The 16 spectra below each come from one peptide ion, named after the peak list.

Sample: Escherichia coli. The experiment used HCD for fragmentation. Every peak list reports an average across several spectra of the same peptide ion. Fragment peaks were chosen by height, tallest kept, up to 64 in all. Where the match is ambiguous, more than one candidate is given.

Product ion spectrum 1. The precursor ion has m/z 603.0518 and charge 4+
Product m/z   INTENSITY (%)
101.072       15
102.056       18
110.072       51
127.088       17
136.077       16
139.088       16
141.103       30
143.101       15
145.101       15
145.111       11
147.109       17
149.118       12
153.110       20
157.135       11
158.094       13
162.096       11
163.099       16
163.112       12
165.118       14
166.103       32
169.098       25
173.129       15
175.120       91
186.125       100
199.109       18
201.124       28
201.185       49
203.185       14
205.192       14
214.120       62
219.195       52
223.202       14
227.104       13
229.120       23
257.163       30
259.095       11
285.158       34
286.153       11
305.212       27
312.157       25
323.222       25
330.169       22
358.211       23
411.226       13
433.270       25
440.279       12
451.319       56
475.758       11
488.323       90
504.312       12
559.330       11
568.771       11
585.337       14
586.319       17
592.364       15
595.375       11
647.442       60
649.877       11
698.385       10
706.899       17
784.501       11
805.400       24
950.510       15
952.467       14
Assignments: imm Q 101.072, imm E 102.056, whole tag 305.212, b1 433.270, y1 451.319, y6 2+ 475.758, b2 504.312, y3 595.375, b5 805.400, y6 950.510, b6 952.467
Ranked matches:
1. [iTRAQ8plex]-QAEGDFFVC[Carbamidomethyl]TPEEGSK[iTRAQ8plex] (confidence 90%)
Monoisotopic mass: 2408.1779 Da

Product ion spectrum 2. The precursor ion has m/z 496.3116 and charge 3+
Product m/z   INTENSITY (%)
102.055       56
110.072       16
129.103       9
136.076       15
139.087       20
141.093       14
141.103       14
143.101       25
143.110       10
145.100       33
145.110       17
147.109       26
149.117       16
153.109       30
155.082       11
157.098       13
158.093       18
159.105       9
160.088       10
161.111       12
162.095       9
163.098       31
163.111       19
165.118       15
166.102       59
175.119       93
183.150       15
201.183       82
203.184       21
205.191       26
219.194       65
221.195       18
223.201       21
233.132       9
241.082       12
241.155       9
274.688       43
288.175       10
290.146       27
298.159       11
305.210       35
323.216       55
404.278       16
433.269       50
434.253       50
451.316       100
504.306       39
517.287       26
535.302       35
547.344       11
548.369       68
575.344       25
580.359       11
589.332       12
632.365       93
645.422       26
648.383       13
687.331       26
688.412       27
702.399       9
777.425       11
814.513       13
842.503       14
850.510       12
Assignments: y2 2+ 274.688, whole tag 305.210, y3 2+ 323.216, b1 433.269, y1 451.316, b2 504.306, a3 547.344, y2 548.369, b3 575.344, b4 632.365, y3 645.422, a6 814.513, b6 842.503
Ranked matches:
1. [iTRAQ8plex]-QAAGPLPPK[iTRAQ8plex] (confidence 99%)
Monoisotopic mass: 1485.9129 Da

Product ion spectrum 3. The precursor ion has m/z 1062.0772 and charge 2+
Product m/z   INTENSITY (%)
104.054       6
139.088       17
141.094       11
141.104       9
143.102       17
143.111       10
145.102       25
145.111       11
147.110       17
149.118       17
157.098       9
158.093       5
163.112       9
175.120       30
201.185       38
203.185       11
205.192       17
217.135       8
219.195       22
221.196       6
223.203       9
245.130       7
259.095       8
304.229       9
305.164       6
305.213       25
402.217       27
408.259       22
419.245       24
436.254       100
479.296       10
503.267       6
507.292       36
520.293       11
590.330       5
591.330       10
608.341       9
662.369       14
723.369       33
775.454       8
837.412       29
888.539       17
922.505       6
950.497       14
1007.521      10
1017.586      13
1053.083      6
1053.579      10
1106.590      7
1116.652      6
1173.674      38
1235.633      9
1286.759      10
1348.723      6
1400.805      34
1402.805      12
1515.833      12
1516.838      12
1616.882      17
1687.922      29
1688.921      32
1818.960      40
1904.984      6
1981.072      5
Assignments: imm M 104.054, int(GV) 157.098, y1-NH3 158.093, y1 175.120, int(PF-CO) 217.135, int(PF) 245.130, y2-NH3 305.164, whole tag 305.213, y3-NH3 402.217, a1 408.259, y3 419.245, b1 436.254, a2 479.296, y4-NH3 503.267, b2 507.292, y4 520.293, b3-H2O 590.330, y5 591.330, b3 608.341, y6 662.369, b4 723.369, y7 775.454, b5 837.412, y8 888.539, a6 922.505, b6 950.497, b7 1007.521, y9 1017.586, parent-H2O 2+ 1053.083, parent-NH3 2+ 1053.579, b8 1106.590, y10 1116.652, y11 1173.674, b9 1235.633, y12 1286.759, b10 1348.723, y13 1400.805, y14 1515.833, y14 isotope 1516.838, y15 1616.882, y16 1687.922, y16 isotope 1688.921
Ranked matches:
1. [iTRAQ8plex]-MATDNIGVELLAATPFR (confidence 99%)
Monoisotopic mass: 2122.1399 Da

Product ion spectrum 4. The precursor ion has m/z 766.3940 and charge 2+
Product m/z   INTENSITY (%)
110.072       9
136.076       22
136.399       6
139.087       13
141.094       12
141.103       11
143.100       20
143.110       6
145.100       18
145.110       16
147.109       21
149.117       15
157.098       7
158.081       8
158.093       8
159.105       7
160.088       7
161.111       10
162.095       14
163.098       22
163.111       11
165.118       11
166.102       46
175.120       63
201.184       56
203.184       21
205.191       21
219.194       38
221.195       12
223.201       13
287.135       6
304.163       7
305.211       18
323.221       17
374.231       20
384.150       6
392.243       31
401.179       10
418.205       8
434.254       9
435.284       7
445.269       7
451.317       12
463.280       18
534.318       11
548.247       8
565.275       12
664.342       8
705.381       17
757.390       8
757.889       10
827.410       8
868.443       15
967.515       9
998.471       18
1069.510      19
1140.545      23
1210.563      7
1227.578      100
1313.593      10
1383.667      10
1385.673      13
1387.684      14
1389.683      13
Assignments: imm Y 136.076, y1-NH3 158.093, y1 175.120, y2-NH3 287.135, y2 304.163, whole tag 305.211, b1 392.243, y3-NH3 401.179, y3 418.205, a2 435.284, b2-H2O 445.269, b2 463.280, b3 534.318, y4-NH3 548.247, y4 565.275, y5 664.342, b5 705.381, parent-H2O 2+ 757.390, parent-NH3 2+ 757.889, y6 827.410, b6 868.443, b7 967.515, y8 998.471, y9 1069.510, y10 1140.545
Ranked matches:
1. [iTRAQ8plex]-SAAGNYVFNER (confidence 99%)
Monoisotopic mass: 1530.7734 Da

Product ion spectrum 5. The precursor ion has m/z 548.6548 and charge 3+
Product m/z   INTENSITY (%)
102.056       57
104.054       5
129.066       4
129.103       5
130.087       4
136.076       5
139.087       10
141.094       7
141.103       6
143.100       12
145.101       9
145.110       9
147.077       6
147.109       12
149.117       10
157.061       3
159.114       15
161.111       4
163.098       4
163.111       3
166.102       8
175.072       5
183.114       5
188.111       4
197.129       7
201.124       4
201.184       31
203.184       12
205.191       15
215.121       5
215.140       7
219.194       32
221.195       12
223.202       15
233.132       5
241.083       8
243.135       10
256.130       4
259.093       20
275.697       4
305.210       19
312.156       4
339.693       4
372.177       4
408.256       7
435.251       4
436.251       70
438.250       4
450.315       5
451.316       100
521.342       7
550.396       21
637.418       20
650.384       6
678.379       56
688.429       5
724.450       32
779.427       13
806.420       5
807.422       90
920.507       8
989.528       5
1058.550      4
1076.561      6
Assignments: imm E 102.056, imm M 104.054, int(SS-CO) 147.077, int(SS-H2O) 157.061, int(SS) 175.072, int(IS-H2O) 183.114, int(IS) 201.124, int(LE-CO) 215.140, int(EE-H2O) 241.083, int(LE) 243.135, int(EE) 259.093, y2 2+ 275.697, whole tag 305.210, int(LEE) 372.177, a1 408.256, b1 436.251, y1 451.316, a2 521.342, y3 637.418, a3 650.384, b3 678.379, y4 724.450, a4 779.427, b4 807.422, b5 920.507, b6-H2O 989.528, b7-H2O 1076.561
Ranked matches:
1. [iTRAQ8plex]-MLEEISSVK[iTRAQ8plex] (confidence 99%)
Monoisotopic mass: 1642.9425 Da

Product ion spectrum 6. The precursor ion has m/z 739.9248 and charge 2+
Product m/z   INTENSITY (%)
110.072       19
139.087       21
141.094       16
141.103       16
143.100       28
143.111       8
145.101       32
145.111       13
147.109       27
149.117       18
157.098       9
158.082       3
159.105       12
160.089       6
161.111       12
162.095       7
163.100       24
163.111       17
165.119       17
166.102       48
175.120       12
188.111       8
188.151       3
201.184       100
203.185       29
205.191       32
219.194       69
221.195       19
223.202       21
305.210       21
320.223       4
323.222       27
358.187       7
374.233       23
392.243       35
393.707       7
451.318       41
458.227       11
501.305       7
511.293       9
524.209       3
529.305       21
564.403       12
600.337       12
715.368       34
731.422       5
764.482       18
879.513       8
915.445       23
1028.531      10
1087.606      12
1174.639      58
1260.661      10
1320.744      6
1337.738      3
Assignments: imm H 110.072, whole tag 305.210, b4 2+ 358.187, y4-NH3 2+ 374.233, b1 392.243, b5 2+ 393.707, y1 451.318, b6 2+ 458.227, a2 501.305, b2-H2O 511.293, b2 529.305, y2 564.403, b3 600.337, b4 715.368, y4 764.482, y5 879.513, b6 915.445, b7 1028.531, y7 1087.606
Ranked matches:
1. [iTRAQ8plex]-SHADAELK[iTRAQ8plex] (confidence 99%)
Monoisotopic mass: 1477.8350 Da

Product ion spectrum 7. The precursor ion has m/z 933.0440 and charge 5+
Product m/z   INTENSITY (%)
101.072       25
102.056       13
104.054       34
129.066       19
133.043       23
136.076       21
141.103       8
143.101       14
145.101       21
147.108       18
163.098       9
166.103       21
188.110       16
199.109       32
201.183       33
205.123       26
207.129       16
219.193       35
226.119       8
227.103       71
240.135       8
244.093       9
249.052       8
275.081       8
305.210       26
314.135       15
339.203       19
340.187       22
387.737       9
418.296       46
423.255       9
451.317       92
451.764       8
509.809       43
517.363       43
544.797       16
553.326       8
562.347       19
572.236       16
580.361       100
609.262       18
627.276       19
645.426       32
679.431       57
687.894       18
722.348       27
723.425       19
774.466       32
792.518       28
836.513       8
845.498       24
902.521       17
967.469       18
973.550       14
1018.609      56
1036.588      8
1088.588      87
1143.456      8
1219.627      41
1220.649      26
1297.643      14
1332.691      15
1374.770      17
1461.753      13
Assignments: imm Q 101.072, imm E 102.056, imm M 104.054, int(AG) 129.066, imm C(cam) 133.043, int(PE-CO) 199.109, int(PQ) 226.119, int(PE) 227.103, int(GAD) 244.093, int(C[Carbamidomethyl]N) 275.081, whole tag 305.210, int(SPE) 314.135, int(PEL) 340.187, b1 418.296, y1 451.317, y6 2+ 509.809, b2 517.363, y7 2+ 553.326, y2-H2O 562.347, y2 580.361, b3 645.426, y3 679.431, b4 774.466, y4 792.518, b5 845.498, b6 902.521, b7 973.550, y6 1018.609, b8 1088.588, b9 1219.627, b9 isotope 1220.649, b10 1332.691, b11 1461.753
Ranked matches:
1. [iTRAQ8plex]-LVQEAGADMIEC[Carbamidomethyl]NFSC[Carbamidomethyl]PQMTSHAMGSDVGQSPELVEK[iTRAQ8plex] (confidence 90%)
Monoisotopic mass: 4660.1837 Da

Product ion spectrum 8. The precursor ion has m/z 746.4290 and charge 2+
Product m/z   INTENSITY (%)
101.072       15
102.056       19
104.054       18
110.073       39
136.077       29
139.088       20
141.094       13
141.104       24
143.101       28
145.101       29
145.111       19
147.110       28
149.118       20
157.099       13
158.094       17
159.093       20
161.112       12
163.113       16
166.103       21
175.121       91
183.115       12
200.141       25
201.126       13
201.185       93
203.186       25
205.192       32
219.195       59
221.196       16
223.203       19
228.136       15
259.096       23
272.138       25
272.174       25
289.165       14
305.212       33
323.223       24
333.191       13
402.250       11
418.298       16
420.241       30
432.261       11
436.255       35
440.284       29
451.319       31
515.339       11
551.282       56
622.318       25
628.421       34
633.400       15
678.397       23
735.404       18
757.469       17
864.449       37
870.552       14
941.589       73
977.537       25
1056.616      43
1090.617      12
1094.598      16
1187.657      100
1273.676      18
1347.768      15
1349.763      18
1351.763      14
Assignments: imm E 102.056, imm M 104.054, y1-NH3 158.094, y1 175.121, y2-NH3 272.138, y2 289.165, whole tag 305.212, y3 402.250, b1 436.255, y4 515.339, b2 551.282, b3 622.318, y5 628.421, b4 735.404, y6 757.469, b5 864.449, y7 870.552, y8 941.589, b6 977.537, y9 1056.616, b7 1090.617
Ranked matches:
1. [iTRAQ8plex]-MDALELLINR (confidence 99%)
Monoisotopic mass: 1490.8434 Da

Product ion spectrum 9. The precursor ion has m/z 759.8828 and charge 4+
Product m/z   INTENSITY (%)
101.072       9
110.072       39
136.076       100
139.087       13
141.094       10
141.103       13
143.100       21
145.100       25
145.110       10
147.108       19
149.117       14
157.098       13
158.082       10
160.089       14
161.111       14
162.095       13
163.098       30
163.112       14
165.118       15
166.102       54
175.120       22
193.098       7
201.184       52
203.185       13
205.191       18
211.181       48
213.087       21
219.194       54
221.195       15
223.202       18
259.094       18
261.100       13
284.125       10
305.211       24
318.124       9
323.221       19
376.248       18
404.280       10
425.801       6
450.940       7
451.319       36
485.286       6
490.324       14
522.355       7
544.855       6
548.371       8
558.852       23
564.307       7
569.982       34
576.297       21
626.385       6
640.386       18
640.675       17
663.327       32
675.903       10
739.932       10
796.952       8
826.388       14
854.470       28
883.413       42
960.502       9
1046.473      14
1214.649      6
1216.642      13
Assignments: imm Q 101.072, imm H 110.072, imm Y 136.076, y1 175.120, int(PDA) 284.125, whole tag 305.211, y2-NH3 318.124, b2 2+ 425.801, b6 3+ 450.940, b3 2+ 490.324, b4 2+ 558.852, b9 3+ 569.982, y5 576.297, b5 2+ 640.386, b11 3+ 640.675, y6 663.327, b6 2+ 675.903, b7 2+ 739.932, b8 2+ 796.952, y7 826.388, b9 2+ 854.470, y8 883.413, b11 2+ 960.502, y9 1046.473
Ranked matches:
1. [iTRAQ8plex]-K[iTRAQ8plex]LEHYAQNDPDAYGYSGALC[Carbamidomethyl]R (confidence 99%)
Monoisotopic mass: 3035.5021 Da

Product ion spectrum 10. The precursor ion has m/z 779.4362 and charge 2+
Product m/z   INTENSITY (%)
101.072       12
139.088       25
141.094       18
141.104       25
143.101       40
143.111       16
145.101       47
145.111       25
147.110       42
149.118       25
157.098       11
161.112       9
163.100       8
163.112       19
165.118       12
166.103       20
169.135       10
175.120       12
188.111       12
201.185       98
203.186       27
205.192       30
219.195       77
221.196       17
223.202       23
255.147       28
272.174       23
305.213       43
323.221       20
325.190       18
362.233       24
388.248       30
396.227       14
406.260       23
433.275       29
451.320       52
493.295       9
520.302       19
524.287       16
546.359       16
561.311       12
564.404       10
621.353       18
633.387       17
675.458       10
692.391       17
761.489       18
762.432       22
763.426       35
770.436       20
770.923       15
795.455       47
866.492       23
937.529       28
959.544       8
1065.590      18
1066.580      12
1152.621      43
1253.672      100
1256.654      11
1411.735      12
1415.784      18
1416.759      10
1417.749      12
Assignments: imm Q 101.072, y1 175.120, y2-NH3 255.147, y2 272.174, whole tag 305.213, int(PVQ) 325.190, int(APVQ) 396.227, b1 406.260, b2 493.295, int(PVQAQ) 524.287, b3 621.353, b4 692.391, b5 763.426, parent-H2O 2+ 770.436, parent-NH3 2+ 770.923, y7 795.455, y8 866.492, y9 937.529, b7 959.544, y10 1065.590, y10 isotope 1066.580, y11 1152.621
Ranked matches:
1. [iTRAQ8plex]-TSQAAPVQAQPR (confidence 99%)
Monoisotopic mass: 1556.8578 Da

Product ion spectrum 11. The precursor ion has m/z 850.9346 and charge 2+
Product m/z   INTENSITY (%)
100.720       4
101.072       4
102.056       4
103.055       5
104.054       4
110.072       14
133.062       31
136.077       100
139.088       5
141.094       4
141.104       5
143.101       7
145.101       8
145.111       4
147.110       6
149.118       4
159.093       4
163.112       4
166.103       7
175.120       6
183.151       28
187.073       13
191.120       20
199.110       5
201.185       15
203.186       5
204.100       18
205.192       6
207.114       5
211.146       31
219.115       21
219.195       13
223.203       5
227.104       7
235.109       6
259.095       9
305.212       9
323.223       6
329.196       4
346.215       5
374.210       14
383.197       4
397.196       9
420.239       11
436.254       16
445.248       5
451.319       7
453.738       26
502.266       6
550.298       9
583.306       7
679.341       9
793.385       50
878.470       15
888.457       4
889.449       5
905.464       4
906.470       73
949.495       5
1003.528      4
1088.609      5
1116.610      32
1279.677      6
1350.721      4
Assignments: imm E 102.056, imm M 104.054, y1 133.062, imm Y 136.077, int(LP-CO) 183.151, y2-NH3 187.073, int(AF-CO) 191.120, y2 204.100, int(YA-CO) 207.114, int(LP) 211.146, int(AF) 219.115, int(YA) 235.109, whole tag 305.212, int(PLY) 374.210, b1 436.254, int(PLYA) 445.248, b2 550.298, b3 679.341, b4 793.385, a5 878.470, b5-H2O 888.457, b5-NH3 889.449, b5 906.470, b6 1003.528, a7 1088.609, b7 1116.610, b8 1279.677, b9 1350.721
Ranked matches:
1. [iTRAQ8plex]-MNENLPLYAFAN (confidence 99%)
Monoisotopic mass: 1699.8546 Da

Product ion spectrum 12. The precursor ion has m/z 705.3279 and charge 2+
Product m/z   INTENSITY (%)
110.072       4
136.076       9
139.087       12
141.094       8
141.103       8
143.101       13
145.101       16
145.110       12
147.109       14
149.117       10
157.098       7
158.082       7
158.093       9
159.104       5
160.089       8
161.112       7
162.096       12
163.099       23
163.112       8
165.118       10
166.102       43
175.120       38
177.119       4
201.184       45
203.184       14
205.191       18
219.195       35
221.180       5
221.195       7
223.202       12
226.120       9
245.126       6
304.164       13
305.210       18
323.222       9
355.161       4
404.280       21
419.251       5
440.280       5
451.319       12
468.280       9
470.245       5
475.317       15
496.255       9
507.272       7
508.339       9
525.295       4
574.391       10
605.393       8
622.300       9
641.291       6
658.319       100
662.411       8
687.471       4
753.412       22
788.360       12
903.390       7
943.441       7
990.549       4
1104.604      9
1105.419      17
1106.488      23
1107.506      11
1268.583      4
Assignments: imm Y 136.076, y1-NH3 158.093, y1 175.120, y2-NH3 245.126, whole tag 305.210, y4 496.255, b2 507.272, b3 622.300, y6 788.360, y7 903.390
Ranked matches:
1. [iTRAQ8plex]-SDDYESFSR (confidence 90%)
Monoisotopic mass: 1408.6413 Da

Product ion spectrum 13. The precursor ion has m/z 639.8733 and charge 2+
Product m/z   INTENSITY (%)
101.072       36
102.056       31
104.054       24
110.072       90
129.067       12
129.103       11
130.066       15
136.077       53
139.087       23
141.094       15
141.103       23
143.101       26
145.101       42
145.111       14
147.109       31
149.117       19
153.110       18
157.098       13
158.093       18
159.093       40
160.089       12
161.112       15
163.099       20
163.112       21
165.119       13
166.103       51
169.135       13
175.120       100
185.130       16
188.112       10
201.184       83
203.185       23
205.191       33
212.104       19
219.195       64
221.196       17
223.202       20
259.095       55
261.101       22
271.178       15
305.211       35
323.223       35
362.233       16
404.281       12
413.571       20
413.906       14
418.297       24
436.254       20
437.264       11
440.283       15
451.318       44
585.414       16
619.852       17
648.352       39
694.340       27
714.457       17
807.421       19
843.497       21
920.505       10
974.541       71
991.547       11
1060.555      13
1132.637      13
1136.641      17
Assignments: imm E 102.056, imm M 104.054, y1-NH3 158.093, y1 175.120, y2-NH3 271.178, whole tag 305.211, b1 436.254, b1 isotope 437.264, y5 585.414, b3 694.340, y6 714.457, b4 807.421, y7 843.497, b5 920.505, b6 991.547
Ranked matches:
1. [iTRAQ8plex]-MEEILALR (confidence 99%)
Monoisotopic mass: 1277.7320 Da

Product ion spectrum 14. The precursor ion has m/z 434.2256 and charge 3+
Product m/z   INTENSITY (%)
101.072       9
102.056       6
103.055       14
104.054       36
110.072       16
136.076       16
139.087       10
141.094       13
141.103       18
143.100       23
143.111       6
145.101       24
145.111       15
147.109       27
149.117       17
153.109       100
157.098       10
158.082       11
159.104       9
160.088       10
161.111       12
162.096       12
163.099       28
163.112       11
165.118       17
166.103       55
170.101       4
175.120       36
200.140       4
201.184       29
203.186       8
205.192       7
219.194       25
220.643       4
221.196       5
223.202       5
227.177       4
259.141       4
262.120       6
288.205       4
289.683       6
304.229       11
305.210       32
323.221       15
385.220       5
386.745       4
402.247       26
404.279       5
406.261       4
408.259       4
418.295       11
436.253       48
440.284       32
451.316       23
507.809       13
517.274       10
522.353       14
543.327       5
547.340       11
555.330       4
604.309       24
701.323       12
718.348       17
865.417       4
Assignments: imm M 104.054, y1 175.120, y4 2+ 259.141, y2 288.205, whole tag 305.210, y3-NH3 385.220, y3 402.247, a1 408.259, b1 436.253, y4 517.274, a2 555.330, y5 604.309, y6-NH3 701.323, y6 718.348, y7 865.417
Ranked matches:
1. [iTRAQ8plex]-MFNSDNLR (confidence 99%)
Monoisotopic mass: 1299.6548 Da

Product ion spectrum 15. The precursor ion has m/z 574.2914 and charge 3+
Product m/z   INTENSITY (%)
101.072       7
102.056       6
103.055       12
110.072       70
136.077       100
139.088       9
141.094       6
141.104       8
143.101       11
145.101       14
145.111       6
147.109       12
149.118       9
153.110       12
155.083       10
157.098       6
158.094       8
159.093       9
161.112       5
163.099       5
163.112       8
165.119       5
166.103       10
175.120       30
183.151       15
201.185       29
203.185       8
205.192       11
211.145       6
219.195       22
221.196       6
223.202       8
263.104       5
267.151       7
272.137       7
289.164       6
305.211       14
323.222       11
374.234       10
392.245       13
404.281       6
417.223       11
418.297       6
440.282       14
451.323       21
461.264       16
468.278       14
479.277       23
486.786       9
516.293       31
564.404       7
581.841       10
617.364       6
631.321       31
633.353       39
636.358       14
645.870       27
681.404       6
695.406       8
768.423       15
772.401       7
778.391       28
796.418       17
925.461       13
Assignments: imm Q 101.072, imm Y 136.077, y1-NH3 158.094, y1 175.120, y2-NH3 272.137, y2 289.164, whole tag 305.211, b1 392.245, y3 417.223, b2-H2O 461.264, b2 479.277, y4 516.293, y5 631.321, b4 633.353, a5 768.423, y6 778.391, b5 796.418, y7 925.461
Ranked matches:
1. [iTRAQ8plex]-SSPGYFFDVQNR (confidence 99%)
Monoisotopic mass: 1719.8523 Da

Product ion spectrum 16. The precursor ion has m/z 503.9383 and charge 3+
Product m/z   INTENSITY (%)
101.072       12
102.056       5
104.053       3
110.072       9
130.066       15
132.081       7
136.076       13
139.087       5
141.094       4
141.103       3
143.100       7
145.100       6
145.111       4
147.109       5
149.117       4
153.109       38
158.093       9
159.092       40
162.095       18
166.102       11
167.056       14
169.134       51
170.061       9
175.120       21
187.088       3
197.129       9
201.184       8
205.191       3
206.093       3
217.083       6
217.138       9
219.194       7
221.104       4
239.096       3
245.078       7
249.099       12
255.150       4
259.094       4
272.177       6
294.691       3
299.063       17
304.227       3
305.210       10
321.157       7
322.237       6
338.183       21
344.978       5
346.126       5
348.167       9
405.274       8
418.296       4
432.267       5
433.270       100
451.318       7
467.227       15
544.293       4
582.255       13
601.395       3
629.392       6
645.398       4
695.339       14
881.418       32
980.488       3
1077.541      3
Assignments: imm Q 101.072, imm E 102.056, imm Y 136.076, y1-NH3 158.093, imm W 159.092, int(PV-CO) 169.134, y1 175.120, int(PV) 197.129, int(DE-CO) 217.083, int(DE) 245.078, whole tag 305.210, y2-NH3 321.157, y2 338.183, a1 405.274, b1 433.270, y3 467.227, y4 582.255, a3 601.395, b3 629.392, y5 695.339, y6 881.418, y7 980.488, y8 1077.541
Ranked matches:
1. [iTRAQ8plex]-QPVWLDEYR (confidence 99%)
Monoisotopic mass: 1508.7930 Da